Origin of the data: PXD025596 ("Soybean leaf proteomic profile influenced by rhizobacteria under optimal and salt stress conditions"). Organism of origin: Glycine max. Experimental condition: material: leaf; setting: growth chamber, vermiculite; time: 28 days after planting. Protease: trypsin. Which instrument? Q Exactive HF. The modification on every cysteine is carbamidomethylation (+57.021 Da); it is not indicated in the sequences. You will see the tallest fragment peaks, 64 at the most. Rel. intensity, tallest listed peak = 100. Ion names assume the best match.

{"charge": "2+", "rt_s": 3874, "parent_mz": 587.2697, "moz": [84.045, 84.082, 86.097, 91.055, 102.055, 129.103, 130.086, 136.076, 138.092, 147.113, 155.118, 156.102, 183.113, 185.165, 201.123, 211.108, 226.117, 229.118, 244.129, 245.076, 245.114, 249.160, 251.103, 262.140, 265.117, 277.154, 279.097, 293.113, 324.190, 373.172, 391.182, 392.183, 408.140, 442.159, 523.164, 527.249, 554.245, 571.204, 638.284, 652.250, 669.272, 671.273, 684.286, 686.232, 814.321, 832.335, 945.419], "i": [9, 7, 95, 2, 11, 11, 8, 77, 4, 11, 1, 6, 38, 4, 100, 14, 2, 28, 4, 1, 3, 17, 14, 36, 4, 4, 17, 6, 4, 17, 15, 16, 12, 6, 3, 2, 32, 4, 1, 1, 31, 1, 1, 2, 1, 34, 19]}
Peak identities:
147.113 y1 +K
262.140 y2 +D
391.182 y3 +E
554.245 y4 +Y
669.272 y5 +D
832.335 y6 +Y
945.419 y7 +L
229.118 b2 +EV
129.103 y1-H2O
130.086 y1-NH3
244.129 y2-H2O
245.114 y2-NH3
373.172 y3-H2O
652.250 y5-NH3
814.321 y6-H2O
211.108 b2-H2O
324.190 b3-H2O
102.055 a1
201.123 a2
245.076 internal-ED
249.160 internal-LY-CO
251.103 internal-YD-CO
265.117 internal-YE-CO
277.154 internal-LY
279.097 internal-YD
293.113 internal-YE
392.183 internal-LYD
408.140 internal-DYE
442.159 internal-YDY
523.164 internal-DYED
571.204 internal-YDYE
84.045 imm E-H2O
84.082 imm K-NH3
86.097 imm L/I
136.076 imm Y
Possible peptides:
* EVLYDYEDK, 0.99
Chemical formula: C53H76N10O20
Intensity explained: 91%
Bond coverage: 7 of 8
Measured neutral mass: 1172.525 Da
Stretches of unproven order: E1-V2